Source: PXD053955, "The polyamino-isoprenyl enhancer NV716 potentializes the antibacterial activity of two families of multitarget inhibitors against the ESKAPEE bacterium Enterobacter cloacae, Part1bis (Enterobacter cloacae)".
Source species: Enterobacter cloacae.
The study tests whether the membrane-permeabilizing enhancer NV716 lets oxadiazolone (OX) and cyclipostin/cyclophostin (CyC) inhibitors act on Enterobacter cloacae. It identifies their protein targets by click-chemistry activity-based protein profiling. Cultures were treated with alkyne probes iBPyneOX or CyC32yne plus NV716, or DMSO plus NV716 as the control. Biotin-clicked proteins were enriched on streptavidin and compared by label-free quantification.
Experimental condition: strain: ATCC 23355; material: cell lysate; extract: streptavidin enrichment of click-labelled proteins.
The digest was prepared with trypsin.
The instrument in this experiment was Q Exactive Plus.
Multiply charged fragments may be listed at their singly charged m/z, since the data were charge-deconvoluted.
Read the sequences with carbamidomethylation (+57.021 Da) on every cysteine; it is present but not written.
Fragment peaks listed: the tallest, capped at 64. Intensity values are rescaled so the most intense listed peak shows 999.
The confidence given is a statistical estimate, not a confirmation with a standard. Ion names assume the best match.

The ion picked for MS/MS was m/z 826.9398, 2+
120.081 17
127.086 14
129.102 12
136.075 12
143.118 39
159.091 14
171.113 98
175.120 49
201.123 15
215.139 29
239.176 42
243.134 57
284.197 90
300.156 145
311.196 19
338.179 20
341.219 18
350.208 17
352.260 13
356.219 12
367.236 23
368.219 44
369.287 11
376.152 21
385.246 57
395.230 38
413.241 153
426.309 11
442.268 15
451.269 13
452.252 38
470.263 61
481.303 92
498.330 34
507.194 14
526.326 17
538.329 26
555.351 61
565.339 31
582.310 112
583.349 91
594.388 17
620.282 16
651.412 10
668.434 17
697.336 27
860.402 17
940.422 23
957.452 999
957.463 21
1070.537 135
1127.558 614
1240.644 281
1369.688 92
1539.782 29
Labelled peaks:
y1 +R 175.120
y3 +LY 451.269
y4 +M 582.310
y5 +D 697.336
y6 +Y 860.402
y7 +P 957.452
y8 +L 1070.537
y9 +G 1127.558
y10 +L 1240.644
y11 +E 1369.688
y13 +GL 1539.782
b2 +IG 171.113
b3 +L 284.197
b4 +E 413.241
b5 +L 526.326
b6 +G 583.349
y7-NH3 940.422
b4-H2O 395.230
b6-H2O 565.339
a2 143.118
a4 385.246
a5 498.330
a6 555.351
int LE-CO 215.139
int LE 243.134
int GLE 300.156
int LEL 356.219
int PYD 376.152
int PYDM 507.194
immonium Y 136.075
Sequence: IGLELGLPYDMLYR, 0.99
Mods: none | Chemical formula: C77H121N17O21S | Calculated monoisotopic mass: 1651.8644 Da | Precursor mass error: +0.4 ppm | Intensity explained: 85% | Stretches of unproven order: L12-Y13